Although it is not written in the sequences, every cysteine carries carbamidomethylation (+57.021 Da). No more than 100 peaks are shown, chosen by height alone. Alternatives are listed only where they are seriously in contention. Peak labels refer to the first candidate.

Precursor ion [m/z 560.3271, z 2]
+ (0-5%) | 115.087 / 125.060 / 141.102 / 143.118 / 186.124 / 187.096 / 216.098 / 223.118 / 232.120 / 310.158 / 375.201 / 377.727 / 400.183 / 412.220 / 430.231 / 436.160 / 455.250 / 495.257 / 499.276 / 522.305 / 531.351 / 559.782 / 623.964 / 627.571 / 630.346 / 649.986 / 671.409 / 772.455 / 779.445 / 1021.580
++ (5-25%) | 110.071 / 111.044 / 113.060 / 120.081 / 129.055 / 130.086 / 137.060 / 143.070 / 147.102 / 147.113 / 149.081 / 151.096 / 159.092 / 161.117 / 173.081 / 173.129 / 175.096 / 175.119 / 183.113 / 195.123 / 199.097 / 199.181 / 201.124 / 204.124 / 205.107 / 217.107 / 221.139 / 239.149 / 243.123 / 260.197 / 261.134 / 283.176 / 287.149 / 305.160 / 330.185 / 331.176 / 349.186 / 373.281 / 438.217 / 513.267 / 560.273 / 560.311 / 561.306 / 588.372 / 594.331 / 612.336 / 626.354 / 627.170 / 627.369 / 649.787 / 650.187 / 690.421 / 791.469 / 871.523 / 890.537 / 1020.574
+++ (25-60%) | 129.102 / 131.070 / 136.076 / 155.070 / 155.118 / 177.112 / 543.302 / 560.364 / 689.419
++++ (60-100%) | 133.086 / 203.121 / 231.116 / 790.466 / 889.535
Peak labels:
| m/z | ion |
|---|---|
| 203.121 | a2 |
| 889.535 | y9 |
| 790.466 | y8 |
| 231.116 | b2 |
| 129.102 | y1-H2O |
| 689.419 | y7 |
| 890.537 | y9 13C |
| 588.372 | y6 |
| 791.469 | y8 13C |
| 1020.574 | y10 |
| 147.113 | y1 |
| 130.086 | y1-NH3 |
| 871.523 | y9-H2O |
| 260.197 | y2 |
| 690.421 | y7 13C |
| 373.281 | y3 |
| 330.185 | b3 |
| 204.124 | a2 13C |
| 772.455 | y8-H2O |
| 531.351 | y5 |
| 232.120 | b2 13C |
| 671.409 | y7-H2O |
| 216.098 | int(TGG) |
| 1021.580 | y10 13C |
Putative peptide: VMVTTGGTILK, probability 99%
Elemental formula: C49H90N12O15S
Theoretical neutral mass: 1118.6369 Da
Intensity explained: 41%
Protein match: ATP-dependent RNA helicase me31b (me31B, P23128)
Protein positions: 157-167

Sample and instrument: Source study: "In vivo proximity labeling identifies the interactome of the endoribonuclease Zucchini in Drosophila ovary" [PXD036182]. The sample was prepared from Drosophila melanogaster. Experimental condition: material: ovary; genotype: transgenic Zucchini-TurboID; treatment: bait: Zucchini-TurboID; extract: streptavidin-enriched biotinylated peptides. Proteins were digested with trypsin. Which instrument and fragmentation? Orbitrap Eclipse and HCD.